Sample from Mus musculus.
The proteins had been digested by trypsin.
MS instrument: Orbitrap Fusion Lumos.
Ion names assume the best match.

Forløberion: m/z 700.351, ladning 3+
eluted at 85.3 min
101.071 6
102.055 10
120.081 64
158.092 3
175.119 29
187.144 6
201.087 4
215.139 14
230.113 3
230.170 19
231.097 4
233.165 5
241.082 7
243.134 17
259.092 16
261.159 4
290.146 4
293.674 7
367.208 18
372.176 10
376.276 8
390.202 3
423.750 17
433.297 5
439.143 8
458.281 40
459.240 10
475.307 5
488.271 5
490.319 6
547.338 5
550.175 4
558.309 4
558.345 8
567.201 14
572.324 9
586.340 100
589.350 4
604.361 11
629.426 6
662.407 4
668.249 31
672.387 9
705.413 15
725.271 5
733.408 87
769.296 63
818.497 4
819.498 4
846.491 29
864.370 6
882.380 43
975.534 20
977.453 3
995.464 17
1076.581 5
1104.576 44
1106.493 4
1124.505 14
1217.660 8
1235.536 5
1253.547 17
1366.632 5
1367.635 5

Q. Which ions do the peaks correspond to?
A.
ion	m/z
y1	175.119
y2	290.146
y3	439.143
y4	567.201
y5	668.249
y6	769.296
y7	882.380
y8	995.464
y9	1124.505
y10	1253.547
y11	1366.632
b1	458.281
b2	586.340
b2²⁺	293.674
b3	733.408
b3²⁺	367.208
b4	846.491
b4²⁺	423.750
b5	975.534
b5²⁺	488.271
b6	1104.576
b7	1217.660
y1-NH3	158.092
y4-NH3	550.175
y7-H2O	864.370
y8-H2O	977.453
y9-H2O	1106.493
y10-H2O	1235.536
a2	558.345
a3	705.413
a4	818.497
a6	1076.581
LT-CO internal	187.144
LT internal	215.139
TQ internal	230.113
EE-CO internal	231.097
FL-CO internal	233.165
EE-H2O internal	241.082
LE internal	243.134
EE internal	259.092
FL internal	261.159
LEE internal	372.176
FLE internal	390.202
Q immonium	101.071
E immonium	102.055
F immonium	120.081
cleaved tag	230.170
a4 isotope	819.498
y11 isotope	1367.635

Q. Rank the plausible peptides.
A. [+229.1629]-K[+100.0160]QFLEELLTTQC[+45.9877]DR (probable)

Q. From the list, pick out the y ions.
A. y1, y2, y3, y4, y5, y6, y7, y8, y9, y10 and y11.

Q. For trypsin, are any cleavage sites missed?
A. It has none.

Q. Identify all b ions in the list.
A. b1, b2, b3, b4, b5, b6 and b7.